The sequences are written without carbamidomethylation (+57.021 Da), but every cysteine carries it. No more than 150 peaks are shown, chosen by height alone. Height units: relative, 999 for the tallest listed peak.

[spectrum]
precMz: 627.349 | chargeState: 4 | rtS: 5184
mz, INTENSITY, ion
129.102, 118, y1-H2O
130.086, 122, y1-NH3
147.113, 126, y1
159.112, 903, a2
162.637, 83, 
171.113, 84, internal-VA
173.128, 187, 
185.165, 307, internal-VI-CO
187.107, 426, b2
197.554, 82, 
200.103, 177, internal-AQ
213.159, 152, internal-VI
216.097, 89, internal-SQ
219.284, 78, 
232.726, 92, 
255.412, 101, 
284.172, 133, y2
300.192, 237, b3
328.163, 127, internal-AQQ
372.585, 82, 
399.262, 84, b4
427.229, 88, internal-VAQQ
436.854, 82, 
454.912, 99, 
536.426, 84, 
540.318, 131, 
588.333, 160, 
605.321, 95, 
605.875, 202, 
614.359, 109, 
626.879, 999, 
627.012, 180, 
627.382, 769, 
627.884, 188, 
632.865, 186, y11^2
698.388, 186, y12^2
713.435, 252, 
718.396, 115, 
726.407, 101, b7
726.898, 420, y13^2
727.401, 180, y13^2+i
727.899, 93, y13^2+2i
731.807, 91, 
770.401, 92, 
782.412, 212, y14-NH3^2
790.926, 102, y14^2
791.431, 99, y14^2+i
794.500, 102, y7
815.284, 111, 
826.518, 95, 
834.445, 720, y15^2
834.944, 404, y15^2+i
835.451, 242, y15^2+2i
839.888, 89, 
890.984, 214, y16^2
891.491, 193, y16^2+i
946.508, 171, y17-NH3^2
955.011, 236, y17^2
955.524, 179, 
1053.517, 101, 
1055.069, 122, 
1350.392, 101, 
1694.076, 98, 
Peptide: SVIVAQQISQGMGYLHARGIIHK
Confidence in the match: 0.99
PTMs: none
Calculated mass: 2505.3638 Da
Bond coverage: 13 of 22
Protein: Kinase suppressor of Ras 2 isoform X1 (LOC113501750, A0A7E5WDL8)
Residues: 648-670
Protein's organism: Trichoplusia ni
Stretches of unproven order: S1-V2, A5-Q6, G13-H16, A17-I21

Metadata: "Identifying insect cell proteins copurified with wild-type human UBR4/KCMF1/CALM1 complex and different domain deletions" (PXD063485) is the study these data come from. Origin (species): Trichoplusia ni. Sample conditions: strain: High Five cells; material: purified recombinant human UBR4/KCMF1/CALM1 complex with copurified insect proteins; extract: HisTrap affinity and size-exclusion purification. Digestion protease: trypsin. Recorded with HCD fragmentation (instrument: Orbitrap Exploris 480).